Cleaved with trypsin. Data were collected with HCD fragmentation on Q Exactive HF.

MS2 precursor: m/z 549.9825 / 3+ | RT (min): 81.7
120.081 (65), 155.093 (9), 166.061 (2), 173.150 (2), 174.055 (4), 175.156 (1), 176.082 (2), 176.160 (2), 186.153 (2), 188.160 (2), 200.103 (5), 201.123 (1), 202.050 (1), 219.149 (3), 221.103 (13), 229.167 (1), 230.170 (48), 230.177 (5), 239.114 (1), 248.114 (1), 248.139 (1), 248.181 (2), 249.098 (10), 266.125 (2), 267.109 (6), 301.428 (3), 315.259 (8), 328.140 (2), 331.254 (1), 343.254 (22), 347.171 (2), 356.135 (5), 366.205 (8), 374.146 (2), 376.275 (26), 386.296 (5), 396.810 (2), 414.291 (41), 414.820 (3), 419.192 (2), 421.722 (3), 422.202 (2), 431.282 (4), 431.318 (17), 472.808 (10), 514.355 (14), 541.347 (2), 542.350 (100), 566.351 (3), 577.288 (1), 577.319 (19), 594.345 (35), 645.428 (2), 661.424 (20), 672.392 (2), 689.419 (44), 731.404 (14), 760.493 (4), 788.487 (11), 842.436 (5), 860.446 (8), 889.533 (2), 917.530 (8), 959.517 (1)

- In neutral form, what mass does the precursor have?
  Neutral mass: 1646.926 Da; formula: (m/z − 1.00728) × 3.

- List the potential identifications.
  {"(tmt)-LAQFVEHW(diox)K(tmt)": "fairly confident"}

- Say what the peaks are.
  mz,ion
542.350,b3
120.081,imm(F)
230.170,intact tag
689.419,b4
414.291,b2
594.345,y2
376.275,y1
343.254,b1
661.424,a4
577.319,y2-NH3
731.404,y3
514.355,a3
788.487,b5
249.098,EH-H2O internal
366.205,y3 2+
917.530,b6
860.446,y4
315.259,a1
267.109,EH internal
356.135,HW(diox) internal
386.296,a2
200.103,AQ internal
842.436,y4-H2O
760.493,a5
421.722,y4-H2O 2+
347.171,AQF internal
889.533,a6
328.140,HW(diox)-CO internal
672.392,b4-NH3
239.114,EH-CO internal
959.517,y5

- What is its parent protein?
  Spectrin alpha chain, non-erythrocytic 1 (Sptan1, P16546), residues 1845 to 1853.

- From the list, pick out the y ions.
  y1, y2, y3, y4 and y5.

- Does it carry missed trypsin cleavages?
  Missed cleavages: none.

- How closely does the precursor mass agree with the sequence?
  Against the calculated m/z of 549.9802, the error is +4.3 ppm.